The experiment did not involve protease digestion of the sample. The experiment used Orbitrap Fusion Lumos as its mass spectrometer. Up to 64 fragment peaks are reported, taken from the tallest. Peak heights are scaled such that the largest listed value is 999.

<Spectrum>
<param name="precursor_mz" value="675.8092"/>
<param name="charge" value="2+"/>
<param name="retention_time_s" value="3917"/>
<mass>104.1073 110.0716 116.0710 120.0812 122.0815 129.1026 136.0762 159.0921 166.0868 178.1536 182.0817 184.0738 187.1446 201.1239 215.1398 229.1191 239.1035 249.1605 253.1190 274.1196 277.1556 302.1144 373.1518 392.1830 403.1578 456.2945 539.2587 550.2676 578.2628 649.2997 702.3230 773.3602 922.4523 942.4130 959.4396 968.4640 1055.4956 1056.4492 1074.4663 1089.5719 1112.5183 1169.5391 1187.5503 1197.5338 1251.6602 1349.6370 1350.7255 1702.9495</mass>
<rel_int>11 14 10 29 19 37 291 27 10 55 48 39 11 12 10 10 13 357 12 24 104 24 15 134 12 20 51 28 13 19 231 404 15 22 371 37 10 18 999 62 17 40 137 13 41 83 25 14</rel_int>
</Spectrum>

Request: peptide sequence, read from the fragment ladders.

With a charge of 2+, the precursor at m/z 675.8092 amounts to 1349.604 Da as a neutral molecule.

From a start of water plus a proton (19.018), the y ions read from the C-terminal end:
y1 182.0817: +163.0639 = Y
y2 239.1035: +57.0218 = G
y(n) 539.2587: +300.1552 = an unassigned stretch
y(n) 702.3230: +163.0643 = Y
y(n) 773.3602: +71.0372 = A
y(n) 959.4396: +186.0794 = W
y(n) 1074.4663: +115.0267 = D
y(n) 1187.5503: +113.0840 = L/I
Last y ion to MH+: 163.06 = Y

b series, reading in from the N-terminus, initial value a proton (1.007):
b2 277.1556: +276.1483 = tentatively L/I + Y, order unknown
b3 392.1830: +115.0274 = D
b4 578.2628: +186.0798 = W
b5 649.2997: +71.0369 = A
b7 968.4640: +319.1643 = tentatively R + Y, order unknown
b8 1055.4956: +87.0316 = S
b9 1112.5183: +57.0227 = G
b10 1169.5391: +57.0208 = G
Delta (MH+ - H2O - last b): 163.06 = Y

Joining the ladders at b 968.4640 and y 539.2587: 156.10 = R

The match is the peptide YLDWAYRSGGY. Its calculated mass is 1349.604 Da. Note that the steps do not separate L from I.

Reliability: confident
Annotation: y1 182.0817 | y2 239.1035 | y5 539.2587 | y6 702.3230 | y7 773.3602 | y8 959.4396 | y9 1074.4663 | y10 1187.5503 | b2 277.1556 | b3 392.1830 | b4 578.2628 | b5 649.2997 | b7 968.4640 | b8 1055.4956 | b9 1112.5183 | b10 1169.5391 | y8-NH3 942.4130 | y9-H2O 1056.4492 | a2 249.1605 | a4 550.2676 | int(LD-CO) 201.1239 | int(LD) 229.1191 | int(DW-CO) 274.1196 | int(DW) 302.1144 | int(DWA) 373.1518 | Y immonium 136.0762 | W immonium 159.0921